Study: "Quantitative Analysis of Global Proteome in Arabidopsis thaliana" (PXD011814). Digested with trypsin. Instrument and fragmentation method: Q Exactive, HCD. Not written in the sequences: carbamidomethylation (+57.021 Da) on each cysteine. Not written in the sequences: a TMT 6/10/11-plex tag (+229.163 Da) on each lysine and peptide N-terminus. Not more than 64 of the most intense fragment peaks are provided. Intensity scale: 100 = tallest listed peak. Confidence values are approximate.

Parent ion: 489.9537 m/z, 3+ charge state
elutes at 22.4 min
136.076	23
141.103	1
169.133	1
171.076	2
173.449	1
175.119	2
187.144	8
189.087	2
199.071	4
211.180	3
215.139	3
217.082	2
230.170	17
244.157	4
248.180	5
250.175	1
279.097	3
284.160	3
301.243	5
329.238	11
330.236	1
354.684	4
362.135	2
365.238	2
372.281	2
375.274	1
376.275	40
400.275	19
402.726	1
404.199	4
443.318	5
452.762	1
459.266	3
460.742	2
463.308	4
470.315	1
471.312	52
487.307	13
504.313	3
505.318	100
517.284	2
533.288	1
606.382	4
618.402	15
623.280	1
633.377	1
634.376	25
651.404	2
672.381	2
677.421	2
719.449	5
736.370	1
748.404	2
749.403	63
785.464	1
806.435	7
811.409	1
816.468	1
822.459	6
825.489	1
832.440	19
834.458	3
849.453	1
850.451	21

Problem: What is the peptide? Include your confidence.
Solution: VAAYDTIEK
Probability: 0.99

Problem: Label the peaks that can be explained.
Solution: y2 505.318 | b5 749.403 | b3 471.312 | y1 376.275 | b4 634.376 | Y immonium 136.076 | b6 850.451 | b2 400.275 | b6-H2O 832.440 | cleaved tag 230.170 | y3 618.402 | y2-H2O 487.307 | b1 329.238 | TI-CO internal 187.144 | a6 822.459 | y4 719.449 | a1 301.243 | a3 443.318 | DT-H2O internal 199.071 | a4 606.382 | y2-H2O^2 244.157 | YD internal 279.097 | TI internal 215.139 | a2 372.281 | DT-CO internal 189.087 | DT internal 217.082 | y5-H2O 816.468

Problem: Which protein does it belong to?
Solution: ATP sulfurylase 2 (APS2, Q43870), residues 404 to 412 (shared; other genes: 1).